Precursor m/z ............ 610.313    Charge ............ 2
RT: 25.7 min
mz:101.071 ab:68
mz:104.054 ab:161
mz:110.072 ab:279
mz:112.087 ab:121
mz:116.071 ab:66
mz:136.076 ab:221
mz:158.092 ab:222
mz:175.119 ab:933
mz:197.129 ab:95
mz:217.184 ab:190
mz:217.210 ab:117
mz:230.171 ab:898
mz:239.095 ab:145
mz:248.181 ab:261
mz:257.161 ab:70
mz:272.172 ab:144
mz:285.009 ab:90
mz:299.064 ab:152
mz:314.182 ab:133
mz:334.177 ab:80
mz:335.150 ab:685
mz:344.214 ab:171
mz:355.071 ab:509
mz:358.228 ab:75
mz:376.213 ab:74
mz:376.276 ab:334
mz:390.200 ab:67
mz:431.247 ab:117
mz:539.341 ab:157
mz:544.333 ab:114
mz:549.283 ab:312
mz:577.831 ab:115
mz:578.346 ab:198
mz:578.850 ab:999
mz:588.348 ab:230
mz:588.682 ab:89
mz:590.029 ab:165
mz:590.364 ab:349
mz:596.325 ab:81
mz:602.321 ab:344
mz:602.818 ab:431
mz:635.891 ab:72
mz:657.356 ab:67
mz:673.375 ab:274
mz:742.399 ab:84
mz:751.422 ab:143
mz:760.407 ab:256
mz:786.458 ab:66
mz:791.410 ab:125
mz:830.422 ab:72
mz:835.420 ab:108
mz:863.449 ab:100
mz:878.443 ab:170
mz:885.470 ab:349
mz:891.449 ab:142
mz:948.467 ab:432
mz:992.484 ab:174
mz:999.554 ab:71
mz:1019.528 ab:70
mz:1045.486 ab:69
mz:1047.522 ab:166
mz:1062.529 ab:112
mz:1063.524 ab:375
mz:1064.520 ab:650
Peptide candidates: {"[+229.1629]-C[+57.0215]GPLLDC[+57.0215]R": 0.95}
Modifications: a TMT 6/10/11-plex tag on the N-terminus, carbamidomethylation on C1 and carbamidomethylation on C7
Calculated mass: 1218.6052 Da
Backbone bonds with an ion: 4 of 7
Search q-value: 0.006
Protein match: Hepatocyte growth factor-like protein (Mst1, F7FMS0)
Residues: 60-67
Measured neutral mass: 1218.611 Da
Order taken from the database: G2-L4, L5-D6
Assigned peaks:
m/z 175.12: y1
m/z 335.15: y2
m/z 830.42: y7
m/z 390.20: b1
m/z 657.36: b4
m/z 885.47: b6
m/z 1045.49: b7
m/z 158.09: y1-NH3
m/z 112.09: immonium R-NH3
m/z 230.17: whole tag

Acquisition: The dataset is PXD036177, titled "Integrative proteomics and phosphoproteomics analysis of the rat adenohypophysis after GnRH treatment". The origin of the sample is Rattus norvegicus. Sample details: material: adenohypophysis; multiplexed conditions: negative control and GnRH (gonadorelin) treated. The peptides come from proteins digested with trypsin. Fragment spectra were generated by HCD and measured on Q Exactive HF.